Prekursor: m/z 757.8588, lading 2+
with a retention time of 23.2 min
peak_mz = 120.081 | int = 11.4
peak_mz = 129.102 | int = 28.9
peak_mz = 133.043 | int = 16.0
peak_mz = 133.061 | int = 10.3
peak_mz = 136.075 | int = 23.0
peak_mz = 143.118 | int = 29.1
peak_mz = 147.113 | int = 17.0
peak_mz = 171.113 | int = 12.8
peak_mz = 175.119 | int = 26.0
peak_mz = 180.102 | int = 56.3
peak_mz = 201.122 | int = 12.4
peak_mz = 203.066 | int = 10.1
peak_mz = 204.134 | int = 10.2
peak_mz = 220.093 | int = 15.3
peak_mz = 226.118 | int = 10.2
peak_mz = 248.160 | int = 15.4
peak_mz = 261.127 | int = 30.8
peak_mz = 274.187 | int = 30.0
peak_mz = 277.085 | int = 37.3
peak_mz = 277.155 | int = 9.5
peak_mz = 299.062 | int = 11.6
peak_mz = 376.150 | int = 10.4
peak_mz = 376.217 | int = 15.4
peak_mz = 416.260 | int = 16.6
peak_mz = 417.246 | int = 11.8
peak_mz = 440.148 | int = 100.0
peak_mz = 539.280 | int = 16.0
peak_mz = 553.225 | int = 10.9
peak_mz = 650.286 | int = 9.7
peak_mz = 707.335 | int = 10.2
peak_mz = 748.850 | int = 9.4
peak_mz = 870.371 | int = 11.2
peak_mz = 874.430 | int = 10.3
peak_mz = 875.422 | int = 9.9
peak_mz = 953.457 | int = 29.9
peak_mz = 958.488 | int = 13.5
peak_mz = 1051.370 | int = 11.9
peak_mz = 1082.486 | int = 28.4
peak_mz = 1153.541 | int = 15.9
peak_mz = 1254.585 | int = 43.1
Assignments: 120.081 (F immonium), 129.102 (y1-H2O), 147.113 (y1), 171.113 (a2), 248.160 (y2), 650.286 (y11-NH3++), 707.335 (y12++), 748.850 (prec-H2O++), 953.457 (y8)
Call: TPEFSHDNPLETK
Estimated probability: 0.90
Chemical formula: C66H99N17O24; Monoisotopic mass: 1513.7049 Da; Matched intensity: 18%; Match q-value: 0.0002; Measured neutral mass: 1513.703 Da; Residues the ladder does not order: P2-S5, H6-E11

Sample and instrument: Cleavage enzyme: trypsin. The fragmentation method was HCD.